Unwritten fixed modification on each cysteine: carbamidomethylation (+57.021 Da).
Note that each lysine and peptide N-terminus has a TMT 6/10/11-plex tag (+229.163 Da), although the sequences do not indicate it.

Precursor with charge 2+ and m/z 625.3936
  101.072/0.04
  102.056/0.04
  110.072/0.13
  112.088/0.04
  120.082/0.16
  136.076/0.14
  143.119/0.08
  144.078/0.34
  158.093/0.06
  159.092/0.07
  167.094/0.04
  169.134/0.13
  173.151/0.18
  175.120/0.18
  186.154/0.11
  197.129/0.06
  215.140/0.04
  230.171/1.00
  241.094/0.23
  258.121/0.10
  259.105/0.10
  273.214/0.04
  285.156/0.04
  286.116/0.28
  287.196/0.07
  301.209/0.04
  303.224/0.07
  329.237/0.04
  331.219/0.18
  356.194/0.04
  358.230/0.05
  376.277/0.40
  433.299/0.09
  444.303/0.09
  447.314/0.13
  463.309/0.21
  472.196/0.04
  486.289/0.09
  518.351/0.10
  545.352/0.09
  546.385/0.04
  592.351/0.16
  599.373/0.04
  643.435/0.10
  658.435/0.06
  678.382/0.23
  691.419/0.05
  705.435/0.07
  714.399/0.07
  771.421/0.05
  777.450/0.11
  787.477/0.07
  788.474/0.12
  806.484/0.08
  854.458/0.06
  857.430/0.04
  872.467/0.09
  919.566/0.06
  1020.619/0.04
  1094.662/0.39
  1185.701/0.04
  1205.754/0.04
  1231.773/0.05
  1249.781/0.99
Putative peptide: TLTLESK
P(correct): 0.99
Formula: C50[13C]8H102N10[15N]2O17
Intensity explained: 44%
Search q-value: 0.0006
Precursor neutral mass: 1248.773 Da
Order not shown by the fragments: none
Peak annotations: {"imm E": 102.056, "intact tag": 230.171, "a1": 303.224, "b1": 331.219, "y1": 376.277, "b2": 444.303, "y2": 463.309, "b3": 545.352, "y3": 592.351, "b4": 658.435, "y4": 705.435, "b5": 787.477, "y5-H2O": 788.474, "y5": 806.484, "y6": 919.566, "prec": 1249.781}

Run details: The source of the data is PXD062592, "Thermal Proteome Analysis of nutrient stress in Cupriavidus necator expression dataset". The sample was prepared from Cupriavidus necator H16. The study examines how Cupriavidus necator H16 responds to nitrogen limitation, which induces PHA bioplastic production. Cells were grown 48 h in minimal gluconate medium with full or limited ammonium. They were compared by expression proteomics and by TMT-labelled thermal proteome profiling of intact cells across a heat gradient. Sample details: strain: H16; material: cells. Proteolytic enzyme: trypsin. Which instrument? Q Exactive. Multiply charged fragments may be listed at their singly charged m/z, since the data were charge-deconvoluted.